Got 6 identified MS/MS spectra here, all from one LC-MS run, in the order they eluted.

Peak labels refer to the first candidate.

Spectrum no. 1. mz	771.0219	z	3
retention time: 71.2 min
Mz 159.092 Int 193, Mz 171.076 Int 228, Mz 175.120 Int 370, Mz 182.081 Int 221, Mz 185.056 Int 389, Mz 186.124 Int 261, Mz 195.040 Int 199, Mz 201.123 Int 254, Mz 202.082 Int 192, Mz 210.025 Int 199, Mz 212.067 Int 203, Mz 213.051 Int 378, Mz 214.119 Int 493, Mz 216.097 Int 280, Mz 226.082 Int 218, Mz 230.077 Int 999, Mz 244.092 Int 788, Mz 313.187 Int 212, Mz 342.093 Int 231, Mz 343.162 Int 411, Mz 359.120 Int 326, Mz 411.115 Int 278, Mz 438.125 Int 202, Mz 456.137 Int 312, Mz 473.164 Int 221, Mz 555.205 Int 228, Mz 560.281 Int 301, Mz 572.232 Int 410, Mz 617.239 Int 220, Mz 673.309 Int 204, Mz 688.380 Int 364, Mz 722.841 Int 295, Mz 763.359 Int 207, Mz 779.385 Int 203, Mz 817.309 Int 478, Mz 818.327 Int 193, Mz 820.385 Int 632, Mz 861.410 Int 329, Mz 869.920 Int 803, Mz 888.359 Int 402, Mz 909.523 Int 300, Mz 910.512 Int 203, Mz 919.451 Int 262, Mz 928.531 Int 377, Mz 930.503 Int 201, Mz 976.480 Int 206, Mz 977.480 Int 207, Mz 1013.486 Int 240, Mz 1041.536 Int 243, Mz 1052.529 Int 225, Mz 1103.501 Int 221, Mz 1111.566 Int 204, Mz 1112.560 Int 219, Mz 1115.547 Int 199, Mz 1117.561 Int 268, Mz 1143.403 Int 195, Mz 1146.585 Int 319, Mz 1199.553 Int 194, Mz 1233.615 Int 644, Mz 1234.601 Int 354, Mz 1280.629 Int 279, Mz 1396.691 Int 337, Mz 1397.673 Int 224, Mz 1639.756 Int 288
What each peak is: y1 = 182.08, y4 = 560.28, y5 = 688.38, y7 = 930.50, y9 = 1146.59, y10 = 1233.62, y11 = 1396.69, y12(2+) = 763.36, y13 = 1639.76, y13(2+) = 820.39, y14(2+) = 869.92, y15(2+) = 919.45, y16(2+) = 976.48, b2 = 230.08, b3 = 359.12, b4 = 473.16, b5 = 572.23, y8-H2O = 1041.54, y14-NH3(2+) = 861.41, b2-H2O = 212.07, b2-NH3 = 213.05, b3-NH3 = 342.09, b4-NH3 = 456.14, b5-NH3 = 555.21, a2 = 202.08, int(NV-CO) = 186.12, int(NV) = 214.12, int(NE-CO) = 216.10, int(NE-H2O) = 226.08, int(NE) = 244.09, int(NVV) = 313.19, int(ENV) = 343.16
Proposed sequence: DNENVVNEYSSELEKHQLY as its M+1 isotope
Reliability: probable, 90%

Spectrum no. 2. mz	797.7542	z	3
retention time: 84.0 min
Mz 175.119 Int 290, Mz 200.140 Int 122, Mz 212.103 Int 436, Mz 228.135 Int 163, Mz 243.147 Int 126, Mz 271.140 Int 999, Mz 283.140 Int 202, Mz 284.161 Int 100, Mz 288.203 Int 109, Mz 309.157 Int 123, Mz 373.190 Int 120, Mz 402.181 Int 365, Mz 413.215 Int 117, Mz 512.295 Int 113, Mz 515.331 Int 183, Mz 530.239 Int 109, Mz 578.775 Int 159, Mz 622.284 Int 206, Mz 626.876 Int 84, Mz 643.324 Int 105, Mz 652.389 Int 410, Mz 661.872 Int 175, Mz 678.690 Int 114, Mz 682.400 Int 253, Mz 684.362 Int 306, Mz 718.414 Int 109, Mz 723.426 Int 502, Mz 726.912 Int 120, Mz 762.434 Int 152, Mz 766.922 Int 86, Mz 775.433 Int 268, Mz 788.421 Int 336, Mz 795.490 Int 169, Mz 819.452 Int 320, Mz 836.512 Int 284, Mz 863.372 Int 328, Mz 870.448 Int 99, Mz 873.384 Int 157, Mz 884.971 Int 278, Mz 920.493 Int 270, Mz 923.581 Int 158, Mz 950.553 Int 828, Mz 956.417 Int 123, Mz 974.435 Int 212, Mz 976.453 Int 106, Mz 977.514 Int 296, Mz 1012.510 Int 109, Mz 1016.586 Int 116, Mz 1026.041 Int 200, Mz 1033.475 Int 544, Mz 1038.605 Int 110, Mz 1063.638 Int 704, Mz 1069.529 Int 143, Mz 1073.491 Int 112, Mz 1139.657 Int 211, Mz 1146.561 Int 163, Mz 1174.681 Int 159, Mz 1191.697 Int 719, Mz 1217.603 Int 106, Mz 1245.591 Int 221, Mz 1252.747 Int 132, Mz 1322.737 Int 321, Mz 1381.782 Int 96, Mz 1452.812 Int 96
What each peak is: y1 = 175.12, y2 = 288.20, y4 = 515.33, y5 = 652.39, y6 = 723.43, y7 = 836.51, y8 = 950.55, y9 = 1063.64, y10 = 1191.70, y11 = 1322.74, y11(2+) = 661.87, y12(2+) = 718.41, y13(2+) = 775.43, b15(2+) = 870.45, y13-NH3(2+) = 766.92, int(LMQ) = 373.19
Proposed sequence: [Carbamyl]-DTFHGLKNLMQLNLAHNILR
Reliability: probable, 90%

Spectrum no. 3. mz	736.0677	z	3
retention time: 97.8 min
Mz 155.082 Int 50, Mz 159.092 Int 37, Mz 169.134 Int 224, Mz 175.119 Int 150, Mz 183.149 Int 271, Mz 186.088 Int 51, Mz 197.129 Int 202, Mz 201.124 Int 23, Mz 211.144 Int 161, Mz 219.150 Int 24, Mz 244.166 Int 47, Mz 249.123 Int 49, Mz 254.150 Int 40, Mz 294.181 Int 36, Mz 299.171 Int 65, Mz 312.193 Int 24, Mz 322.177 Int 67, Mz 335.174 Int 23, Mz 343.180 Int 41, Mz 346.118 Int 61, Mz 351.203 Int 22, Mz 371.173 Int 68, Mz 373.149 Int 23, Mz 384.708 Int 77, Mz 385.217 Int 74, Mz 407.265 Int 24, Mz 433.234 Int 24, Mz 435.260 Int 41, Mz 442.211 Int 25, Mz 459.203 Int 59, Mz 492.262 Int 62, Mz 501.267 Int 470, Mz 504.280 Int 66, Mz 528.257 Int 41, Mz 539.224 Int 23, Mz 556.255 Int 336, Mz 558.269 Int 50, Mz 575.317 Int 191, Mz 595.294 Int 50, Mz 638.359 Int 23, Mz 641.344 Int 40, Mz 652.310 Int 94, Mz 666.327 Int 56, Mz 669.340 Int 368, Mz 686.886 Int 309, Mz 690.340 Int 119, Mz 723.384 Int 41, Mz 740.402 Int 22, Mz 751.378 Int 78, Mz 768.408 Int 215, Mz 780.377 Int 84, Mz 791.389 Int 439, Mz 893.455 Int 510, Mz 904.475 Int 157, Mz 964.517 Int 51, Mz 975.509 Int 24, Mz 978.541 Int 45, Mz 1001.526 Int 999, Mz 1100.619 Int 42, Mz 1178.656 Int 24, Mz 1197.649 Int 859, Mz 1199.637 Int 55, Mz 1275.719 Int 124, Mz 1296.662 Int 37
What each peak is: y1 = 175.12, y4 = 504.28, y5 = 575.32, y6 = 690.34, y7 = 791.39, y8 = 904.48, y9 = 1001.53, y9(2+) = 501.27, y11 = 1197.65, y3-H2O = 385.22, y9-H2O(2+) = 492.26, b3-NH3 = 322.18, b4-NH3 = 435.26, b5-NH3 = 595.29, b6-NH3 = 666.33, b7-NH3 = 780.38, b8-NH3 = 893.46, int(VP-CO) = 169.13, int(IP-CO) = 183.15, int(AN) = 186.09, int(VP) = 197.13, int(IP) = 211.14, int(PVP) = 294.18, int(ANL) = 299.17, int(PIT) = 312.19, int(C[Carbamidomethyl]AN) = 346.12, int(PLC[Carbamidomethyl]) = 371.17, int(PVPI) = 407.27, int(PLC[Carbamidomethyl]A) = 442.21, int(LC[Carbamidomethyl]AN) = 459.20, int(PLC[Carbamidomethyl]AN) = 556.26, int(PLC[Carbamidomethyl]ANL) = 669.34
Proposed sequence: QIPLC[Carbamidomethyl]ANLVPVPITN[Deamidated]ATLDR
Reliability: probable, 90%

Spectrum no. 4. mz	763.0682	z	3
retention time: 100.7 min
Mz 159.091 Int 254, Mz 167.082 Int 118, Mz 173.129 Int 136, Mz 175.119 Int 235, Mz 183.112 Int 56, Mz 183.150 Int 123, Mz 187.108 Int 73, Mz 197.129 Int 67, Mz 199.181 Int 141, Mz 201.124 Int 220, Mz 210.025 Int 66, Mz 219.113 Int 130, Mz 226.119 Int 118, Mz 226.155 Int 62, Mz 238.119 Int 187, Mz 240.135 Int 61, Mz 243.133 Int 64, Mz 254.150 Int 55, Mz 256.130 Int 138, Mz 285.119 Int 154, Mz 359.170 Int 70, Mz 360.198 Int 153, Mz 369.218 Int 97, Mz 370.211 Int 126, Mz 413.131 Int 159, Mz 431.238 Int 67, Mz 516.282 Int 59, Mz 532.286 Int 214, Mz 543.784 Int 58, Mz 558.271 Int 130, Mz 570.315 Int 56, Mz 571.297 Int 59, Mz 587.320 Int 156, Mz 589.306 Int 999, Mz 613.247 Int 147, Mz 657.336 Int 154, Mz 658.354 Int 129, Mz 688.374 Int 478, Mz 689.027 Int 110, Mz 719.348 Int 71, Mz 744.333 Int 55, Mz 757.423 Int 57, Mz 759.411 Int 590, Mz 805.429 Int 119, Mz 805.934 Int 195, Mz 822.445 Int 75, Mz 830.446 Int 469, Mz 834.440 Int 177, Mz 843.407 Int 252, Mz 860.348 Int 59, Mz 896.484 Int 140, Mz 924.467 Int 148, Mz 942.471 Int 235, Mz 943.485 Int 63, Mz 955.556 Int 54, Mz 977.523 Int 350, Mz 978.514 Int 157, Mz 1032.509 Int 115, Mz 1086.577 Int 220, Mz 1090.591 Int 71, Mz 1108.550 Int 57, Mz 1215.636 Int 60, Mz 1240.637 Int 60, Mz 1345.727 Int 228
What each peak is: y1 = 175.12, y3 = 360.20, y4 = 431.24, y5 = 532.29, y6 = 589.31, y7 = 688.37, y8 = 759.41, y9 = 830.45, y10 = 977.52, y11 = 1090.59, y14 = 1345.73, b7 = 744.33, b8 = 843.41, b9 = 942.47, y6-H2O = 571.30, b4-H2O = 413.13, b6-H2O = 613.25, b9-H2O = 924.47, b11-H2O = 1108.55, int(LS-CO) = 173.13, int(LS-H2O) = 183.11, int(VP) = 197.13, int(LS) = 201.12, int(FA) = 219.11, int(PSA-H2O) = 238.12, int(PSA) = 256.13, int(PSALF) = 516.28, int(PSALFA) = 587.32
Proposed sequence: EDADLSLVVPSALFAAVGTAGQR
Reliability: confident, 99%

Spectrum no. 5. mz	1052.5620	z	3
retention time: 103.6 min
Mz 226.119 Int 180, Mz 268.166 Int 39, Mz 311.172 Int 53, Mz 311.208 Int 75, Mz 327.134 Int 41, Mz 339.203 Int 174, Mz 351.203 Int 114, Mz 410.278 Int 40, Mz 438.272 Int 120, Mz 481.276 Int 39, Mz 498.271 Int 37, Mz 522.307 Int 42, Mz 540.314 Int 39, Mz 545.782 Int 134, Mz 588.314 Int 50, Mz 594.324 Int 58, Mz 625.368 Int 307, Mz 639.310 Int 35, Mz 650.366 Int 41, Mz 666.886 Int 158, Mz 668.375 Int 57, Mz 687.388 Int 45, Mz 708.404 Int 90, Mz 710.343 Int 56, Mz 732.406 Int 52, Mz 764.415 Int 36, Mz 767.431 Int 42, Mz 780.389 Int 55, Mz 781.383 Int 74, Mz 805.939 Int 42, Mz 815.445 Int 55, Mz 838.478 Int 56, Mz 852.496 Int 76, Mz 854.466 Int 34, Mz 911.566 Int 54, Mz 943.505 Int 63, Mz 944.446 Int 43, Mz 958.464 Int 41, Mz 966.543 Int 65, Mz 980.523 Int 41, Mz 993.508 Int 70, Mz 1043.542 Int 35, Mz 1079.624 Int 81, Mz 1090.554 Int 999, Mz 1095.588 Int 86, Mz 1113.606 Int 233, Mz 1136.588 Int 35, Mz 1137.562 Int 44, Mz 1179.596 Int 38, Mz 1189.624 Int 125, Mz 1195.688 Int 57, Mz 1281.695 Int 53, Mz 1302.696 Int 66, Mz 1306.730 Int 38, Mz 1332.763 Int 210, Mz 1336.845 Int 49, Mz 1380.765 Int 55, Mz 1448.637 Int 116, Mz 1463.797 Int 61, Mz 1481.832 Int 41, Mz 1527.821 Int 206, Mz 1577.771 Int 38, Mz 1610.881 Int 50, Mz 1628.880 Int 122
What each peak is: y6 = 594.32, y8 = 780.39, y11 = 993.51, y12 = 1090.55, y12(2+) = 545.78, y13 = 1189.62, y14 = 1302.70, y17 = 1527.82, y17(2+) = 764.42, y23(2+) = 1095.59, b7 = 540.31, b9 = 668.38, b11 = 838.48, b13 = 966.54, b14 = 1113.61, b16 = 1281.70, b17 = 1380.77, b19 = 1628.88, b7-H2O = 522.31, b9-H2O = 650.37, b18-H2O = 1463.80, b19-H2O = 1610.88, int(PGA) = 226.12, int(PAV) = 268.17, int(VPGG) = 311.17, int(PGAL) = 339.20, int(PGALV) = 438.27
Proposed sequence: GLAGAGLGAGLGAFPAVTFPGALVPGGVADAAAAYK
Reliability: probable, 90%

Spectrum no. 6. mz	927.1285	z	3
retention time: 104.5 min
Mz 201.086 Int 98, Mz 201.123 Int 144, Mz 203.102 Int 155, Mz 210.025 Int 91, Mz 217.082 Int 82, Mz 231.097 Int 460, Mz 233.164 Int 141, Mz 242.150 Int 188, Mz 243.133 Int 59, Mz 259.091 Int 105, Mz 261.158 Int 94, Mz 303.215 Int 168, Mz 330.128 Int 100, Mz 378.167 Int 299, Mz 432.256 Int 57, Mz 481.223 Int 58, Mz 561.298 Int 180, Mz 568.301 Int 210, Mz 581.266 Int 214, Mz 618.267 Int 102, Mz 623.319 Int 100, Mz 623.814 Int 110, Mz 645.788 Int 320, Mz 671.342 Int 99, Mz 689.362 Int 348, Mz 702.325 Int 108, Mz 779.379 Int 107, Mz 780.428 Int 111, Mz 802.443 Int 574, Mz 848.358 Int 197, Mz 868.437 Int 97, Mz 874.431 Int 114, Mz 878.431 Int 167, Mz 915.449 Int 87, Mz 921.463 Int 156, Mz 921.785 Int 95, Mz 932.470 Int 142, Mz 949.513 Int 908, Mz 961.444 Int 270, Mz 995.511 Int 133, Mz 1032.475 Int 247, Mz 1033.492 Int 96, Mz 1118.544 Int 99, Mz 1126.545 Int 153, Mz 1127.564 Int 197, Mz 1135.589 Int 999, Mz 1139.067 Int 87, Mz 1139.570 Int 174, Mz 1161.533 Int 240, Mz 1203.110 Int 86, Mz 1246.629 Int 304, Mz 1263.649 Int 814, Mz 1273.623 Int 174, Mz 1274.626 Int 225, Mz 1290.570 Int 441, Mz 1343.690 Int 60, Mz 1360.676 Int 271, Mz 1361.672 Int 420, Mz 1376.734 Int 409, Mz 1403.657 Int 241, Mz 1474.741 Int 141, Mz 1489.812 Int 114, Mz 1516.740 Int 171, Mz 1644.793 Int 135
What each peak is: y2 = 303.22, y3 = 432.26, y4 = 561.30, y5 = 689.36, y6 = 802.44, y7 = 949.51, y8 = 1135.59, y8(2+) = 568.30, y9 = 1263.65, y10 = 1376.73, y11 = 1489.81, y18(2+) = 1139.07, y19(2+) = 1203.11, y20(2+) = 1246.63, b6 = 618.27, b8 = 848.36, b9 = 961.44, b9(2+) = 481.22, b10 = 1032.48, b11 = 1161.53, b11(2+) = 581.27, b12 = 1290.57, b12(2+) = 645.79, b13 = 1403.66, b13(2+) = 702.33, b14 = 1516.74, b15 = 1644.79, y5-H2O = 671.34, y7-NH3 = 932.47, y8-NH3 = 1118.54, y9-H2O(2+) = 623.32, y9-NH3(2+) = 623.81, precursor-NH3(3+) = 921.46, int(AE) = 201.09, int(TE-CO) = 203.10, int(SE) = 217.08, int(TE) = 231.10, int(FL-CO) = 233.16, int(LQ) = 242.15, int(EL) = 243.13, int(EE) = 259.09, int(FL) = 261.16, int(AEE) = 330.13, y18(2+) isotope = 1139.57
Proposed sequence: ASESKDTELAEELLQWFLQEEKR
Reliability: confident, 99%

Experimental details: Organism: Homo sapiens. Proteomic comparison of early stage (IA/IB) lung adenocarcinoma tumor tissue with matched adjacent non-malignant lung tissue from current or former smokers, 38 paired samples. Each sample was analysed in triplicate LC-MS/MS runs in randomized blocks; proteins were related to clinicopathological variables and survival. Fragmentation was carried out by HCD.